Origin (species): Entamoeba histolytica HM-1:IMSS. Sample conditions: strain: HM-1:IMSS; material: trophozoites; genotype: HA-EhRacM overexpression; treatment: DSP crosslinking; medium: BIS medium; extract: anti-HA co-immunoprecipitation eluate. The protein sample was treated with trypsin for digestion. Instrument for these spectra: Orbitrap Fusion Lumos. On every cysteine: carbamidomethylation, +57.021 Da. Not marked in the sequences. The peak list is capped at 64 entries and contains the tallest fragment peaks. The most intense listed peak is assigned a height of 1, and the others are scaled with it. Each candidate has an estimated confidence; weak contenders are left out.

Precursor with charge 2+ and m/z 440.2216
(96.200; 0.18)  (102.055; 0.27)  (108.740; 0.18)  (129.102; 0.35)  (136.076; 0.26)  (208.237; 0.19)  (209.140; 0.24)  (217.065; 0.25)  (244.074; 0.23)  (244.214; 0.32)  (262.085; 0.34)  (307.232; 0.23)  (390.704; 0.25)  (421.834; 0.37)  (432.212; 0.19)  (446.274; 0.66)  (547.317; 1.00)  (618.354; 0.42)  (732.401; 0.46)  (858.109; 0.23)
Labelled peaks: {"y5+": 547.317, "y4+": 446.274, "y7+": 732.401, "y6+": 618.354, "b2+": 262.085, "b2-H2O+": 244.074}
What it could be:
1) M[Oxidation]NATATVR (confidence 99%)
Elemental formula: C34H62N12O13S; Precursor error: +0.7 ppm; Bonds covered: 4 of 7; Protein match: Pyruvate, phosphate dikinase (PPDK, P37213); Residues: 343-350; Neutral mass: 878.429 Da